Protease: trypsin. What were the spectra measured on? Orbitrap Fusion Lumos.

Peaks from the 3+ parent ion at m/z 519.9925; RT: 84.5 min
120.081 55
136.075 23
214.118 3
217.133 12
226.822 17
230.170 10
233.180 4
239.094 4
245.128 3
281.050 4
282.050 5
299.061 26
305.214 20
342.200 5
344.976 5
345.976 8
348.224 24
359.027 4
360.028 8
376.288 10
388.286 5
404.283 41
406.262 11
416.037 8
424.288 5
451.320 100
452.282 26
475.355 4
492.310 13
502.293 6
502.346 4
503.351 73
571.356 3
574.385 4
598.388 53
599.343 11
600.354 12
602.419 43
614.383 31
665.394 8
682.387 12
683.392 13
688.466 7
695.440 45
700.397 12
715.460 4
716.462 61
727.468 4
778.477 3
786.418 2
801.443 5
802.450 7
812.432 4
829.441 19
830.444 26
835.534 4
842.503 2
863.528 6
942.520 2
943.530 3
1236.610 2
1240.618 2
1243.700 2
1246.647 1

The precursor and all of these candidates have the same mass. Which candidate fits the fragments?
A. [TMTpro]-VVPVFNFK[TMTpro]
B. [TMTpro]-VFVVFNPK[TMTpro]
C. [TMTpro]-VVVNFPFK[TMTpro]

C

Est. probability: 0.99
Fragment ions: 451.320: y1 | 598.388: y2 | 695.440: y3 | 348.224: y3^2 | 842.503: y4 | 404.283: b1 | 503.351: b2 | 602.419: b3 | 716.462: b4 | 863.528: b5 | 376.288: a1 | 475.355: a2 | 688.466: a4 | 835.534: a5 | 214.118: internal VN | 217.133: internal FP-CO | 245.128: internal FP | 120.081: imm(F) | 305.214: cleaved tag
Probably co-isolated: [TMTpro]-FFTELYK[TMTpro] (3+, m/z 519.31): 614.383: y2 | 700.397: b3 | 727.468: y3 | 829.441: b4 | 942.520: b5